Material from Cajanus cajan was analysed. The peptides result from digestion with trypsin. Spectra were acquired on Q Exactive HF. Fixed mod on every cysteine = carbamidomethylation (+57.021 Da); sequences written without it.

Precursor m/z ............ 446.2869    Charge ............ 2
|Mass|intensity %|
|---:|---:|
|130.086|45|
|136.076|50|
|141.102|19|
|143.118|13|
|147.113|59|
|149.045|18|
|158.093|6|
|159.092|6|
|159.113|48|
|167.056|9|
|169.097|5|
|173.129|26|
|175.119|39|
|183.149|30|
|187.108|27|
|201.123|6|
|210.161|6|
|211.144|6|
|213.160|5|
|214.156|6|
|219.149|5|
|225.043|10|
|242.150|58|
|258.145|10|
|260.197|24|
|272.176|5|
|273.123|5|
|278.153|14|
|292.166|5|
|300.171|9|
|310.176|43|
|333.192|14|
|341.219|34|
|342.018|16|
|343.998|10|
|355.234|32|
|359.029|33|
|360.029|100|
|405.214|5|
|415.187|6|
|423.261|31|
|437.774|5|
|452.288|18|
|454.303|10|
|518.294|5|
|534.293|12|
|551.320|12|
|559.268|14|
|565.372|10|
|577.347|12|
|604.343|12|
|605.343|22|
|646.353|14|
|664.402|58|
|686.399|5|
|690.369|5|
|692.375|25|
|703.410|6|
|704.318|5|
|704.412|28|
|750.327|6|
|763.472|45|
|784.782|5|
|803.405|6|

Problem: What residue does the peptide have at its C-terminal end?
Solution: Lysine, i.e. K.

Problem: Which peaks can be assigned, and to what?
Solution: 147.113 (y1 +K), 310.176 (y2 +Y), 423.261 (y3 +L), 551.320 (y4 +Q), 664.402 (y5 +L), 763.472 (y6 +V), 130.086 (y1-NH3), 292.166 (y2-H2O), 534.293 (y4-NH3), 210.161 (b2-H2O), 211.144 (b2-NH3), 452.288 (b4-NH3), 565.372 (b5-NH3), 437.774 (precursor-NH3++), 341.219 (int VLQ), 355.234 (int LQL), 405.214 (int QLY), 454.303 (int VLQL), 518.294 (int LQLY), 136.076 (immonium Y)

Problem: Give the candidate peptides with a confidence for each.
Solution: KVLQLYK (prob. 99%)